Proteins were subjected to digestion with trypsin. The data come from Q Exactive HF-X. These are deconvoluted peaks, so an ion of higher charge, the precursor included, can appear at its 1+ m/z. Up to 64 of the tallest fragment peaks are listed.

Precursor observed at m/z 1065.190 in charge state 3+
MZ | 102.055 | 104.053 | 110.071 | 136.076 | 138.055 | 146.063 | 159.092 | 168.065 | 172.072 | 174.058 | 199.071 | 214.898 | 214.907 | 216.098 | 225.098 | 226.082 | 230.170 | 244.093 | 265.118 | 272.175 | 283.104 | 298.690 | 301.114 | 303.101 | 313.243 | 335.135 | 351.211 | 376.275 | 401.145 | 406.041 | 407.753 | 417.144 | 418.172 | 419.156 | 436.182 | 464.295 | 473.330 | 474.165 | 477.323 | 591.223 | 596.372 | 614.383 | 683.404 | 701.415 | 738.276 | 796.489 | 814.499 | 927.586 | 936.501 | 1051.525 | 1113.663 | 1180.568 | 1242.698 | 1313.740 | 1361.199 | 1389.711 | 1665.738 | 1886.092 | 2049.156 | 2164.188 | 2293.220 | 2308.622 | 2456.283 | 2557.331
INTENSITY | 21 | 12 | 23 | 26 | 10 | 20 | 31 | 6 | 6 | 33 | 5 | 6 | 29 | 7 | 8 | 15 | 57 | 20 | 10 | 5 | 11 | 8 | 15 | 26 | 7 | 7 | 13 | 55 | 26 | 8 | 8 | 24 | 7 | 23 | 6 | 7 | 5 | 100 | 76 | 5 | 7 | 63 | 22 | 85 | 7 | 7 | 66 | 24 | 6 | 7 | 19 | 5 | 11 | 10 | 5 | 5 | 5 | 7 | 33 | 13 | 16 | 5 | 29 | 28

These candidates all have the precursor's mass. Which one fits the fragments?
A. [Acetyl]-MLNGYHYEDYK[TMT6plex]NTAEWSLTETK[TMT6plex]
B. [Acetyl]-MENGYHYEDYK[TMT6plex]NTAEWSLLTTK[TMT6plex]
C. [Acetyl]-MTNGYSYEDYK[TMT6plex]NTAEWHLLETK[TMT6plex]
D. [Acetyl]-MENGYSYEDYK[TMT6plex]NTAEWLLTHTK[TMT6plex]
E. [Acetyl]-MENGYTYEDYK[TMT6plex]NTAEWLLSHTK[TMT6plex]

Answer: E
b and y ions matched to peaks: 3 for A, 8 for B, 3 for C, 8 for D and 24 for E.

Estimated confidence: 0.99
Annotated peaks: 102.055 E immonium, 104.053 M immonium, 110.071 H immonium, 136.076 Y immonium, 146.063 a1, 159.092 W immonium, 172.072 int. NG, 174.058 b1, 216.098 int. NT, 225.098 int. SH, 226.082 int. EN-H2O, 230.170 intact tag, 244.093 int. EN, 265.118 int. YT, 283.104 int. ENG-H2O, 298.690 y3-H2O++, 301.114 int. ENG, 303.101 b2, 335.135 int. NGY, 351.211 y4++, 376.275 y1, 407.753 y5++, 417.144 b3, 436.182 int. NGYT, 464.295 y6++, 474.165 b4, 477.323 y2, 596.372 y3-H2O, 614.383 y3, 683.404 y4-H2O, 701.415 y4, 738.276 b6, 796.489 y5-H2O, 814.499 y5, 927.586 y6, 1113.663 y7, 1242.698 y8, 1313.740 y9, 1665.738 b11, 1886.092 y12, 2049.156 y13, 2164.188 y14, 2293.220 y15, 2456.283 y16, 2557.331 y17